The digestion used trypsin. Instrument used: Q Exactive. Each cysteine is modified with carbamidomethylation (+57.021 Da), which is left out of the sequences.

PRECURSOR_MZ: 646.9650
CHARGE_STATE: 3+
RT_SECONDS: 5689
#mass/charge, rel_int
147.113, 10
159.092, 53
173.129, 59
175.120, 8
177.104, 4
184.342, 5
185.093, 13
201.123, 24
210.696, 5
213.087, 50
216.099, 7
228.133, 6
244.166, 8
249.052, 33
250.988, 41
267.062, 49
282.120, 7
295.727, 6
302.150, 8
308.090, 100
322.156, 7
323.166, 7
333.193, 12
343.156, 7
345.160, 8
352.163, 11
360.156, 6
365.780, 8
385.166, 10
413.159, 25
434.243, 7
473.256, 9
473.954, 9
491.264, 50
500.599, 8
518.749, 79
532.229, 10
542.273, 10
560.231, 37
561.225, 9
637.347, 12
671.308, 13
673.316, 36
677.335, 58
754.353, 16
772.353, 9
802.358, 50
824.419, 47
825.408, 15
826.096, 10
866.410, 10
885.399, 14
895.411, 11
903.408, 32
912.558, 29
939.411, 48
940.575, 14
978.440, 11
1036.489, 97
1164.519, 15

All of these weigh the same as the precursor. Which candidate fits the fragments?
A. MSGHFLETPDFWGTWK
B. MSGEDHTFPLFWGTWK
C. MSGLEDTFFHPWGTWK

Answer: A
The counts of b and y ions that match are 13 for A, 6 for B and 5 for C.

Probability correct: 0.99
Annotated peaks: 1036.49 [y8], 518.75 [y8++], 677.34 [y5], 159.09 [imm(W)], 802.36 [b7], 213.09 [internal-PD], 491.26 [y4], 824.42 [y6], 560.23 [b5], 673.32 [b6], 903.41 [b8], 413.16 [b4], 885.40 [b8-H2O], 185.09 [internal-PD-CO], 333.19 [y2], 895.41 [y15-H2O++], 385.17 [a4], 147.11 [y1], 473.26 [y4-H2O], 345.16 [internal-WGT], 434.24 [y3], 282.12 [internal-SGH], 360.16 [internal-PDF]